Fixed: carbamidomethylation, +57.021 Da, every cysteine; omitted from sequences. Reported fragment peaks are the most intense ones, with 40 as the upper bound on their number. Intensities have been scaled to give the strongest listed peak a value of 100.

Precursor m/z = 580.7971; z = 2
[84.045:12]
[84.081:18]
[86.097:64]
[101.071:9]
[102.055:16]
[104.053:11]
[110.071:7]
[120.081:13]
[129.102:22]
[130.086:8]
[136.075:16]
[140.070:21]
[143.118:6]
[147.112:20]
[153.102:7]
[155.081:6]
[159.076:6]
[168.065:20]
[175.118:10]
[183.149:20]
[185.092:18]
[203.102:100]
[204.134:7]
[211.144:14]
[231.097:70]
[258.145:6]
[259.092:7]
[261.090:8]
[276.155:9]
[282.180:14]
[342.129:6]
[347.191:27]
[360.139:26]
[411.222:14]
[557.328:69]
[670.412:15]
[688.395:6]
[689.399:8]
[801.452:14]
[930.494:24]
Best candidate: no reliable match
Precursor neutral mass: 1159.580 Da

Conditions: Conditions of this sample: organism: SEM1b microbial consortium (Ruminiclostridium thermocellum, Coprothermobacter proteolyticus, Methanothermobacter thermautotrophicus and others); material: cells from culture; medium: spruce cellulose medium; time: 18 h. Peptides were generated by digestion with trypsin. Note that the data were acquired on Q Exactive with HCD fragmentation.